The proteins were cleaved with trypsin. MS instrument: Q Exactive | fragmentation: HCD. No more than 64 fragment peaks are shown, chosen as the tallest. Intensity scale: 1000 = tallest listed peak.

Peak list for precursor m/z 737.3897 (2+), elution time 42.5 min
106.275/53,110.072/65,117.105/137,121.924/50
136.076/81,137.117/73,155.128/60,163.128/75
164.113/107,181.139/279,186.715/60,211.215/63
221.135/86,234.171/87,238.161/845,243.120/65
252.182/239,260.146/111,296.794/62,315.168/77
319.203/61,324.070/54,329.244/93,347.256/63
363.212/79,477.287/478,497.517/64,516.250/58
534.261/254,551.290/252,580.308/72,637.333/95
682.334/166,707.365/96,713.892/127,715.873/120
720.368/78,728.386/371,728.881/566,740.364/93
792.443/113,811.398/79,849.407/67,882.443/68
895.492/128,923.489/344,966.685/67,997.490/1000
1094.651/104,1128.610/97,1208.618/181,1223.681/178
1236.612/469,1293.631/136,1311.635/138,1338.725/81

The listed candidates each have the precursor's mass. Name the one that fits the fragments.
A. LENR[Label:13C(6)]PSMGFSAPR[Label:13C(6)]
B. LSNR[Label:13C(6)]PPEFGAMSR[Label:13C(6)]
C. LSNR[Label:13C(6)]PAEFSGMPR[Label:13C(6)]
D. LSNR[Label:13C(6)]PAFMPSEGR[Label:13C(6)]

Chosen: D (LSNR[Label:13C(6)]PAFMPSEGR[Label:13C(6)]). Count of matched b and y ions: 2 for A, 7 for B, 7 for C and 13 for D.

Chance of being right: 0.99
Marked peaks: y1-H2O (163.128); y1-NH3 (164.113); y1 (181.139); y2-NH3 (221.135); y2 (238.161); b3 (315.168); b4 (477.287); y5-NH3 (534.261); y5 (551.290); y10^2+ (580.308); y11^2+ (637.333); y6 (682.334); prec-H2O^2+ (728.386); prec-NH3^2+ (728.881); b7 (792.443); y7-H2O (811.398); a8 (895.492); b8 (923.489); y9 (997.490); a11 (1208.618); b11 (1236.612); b12 (1293.631)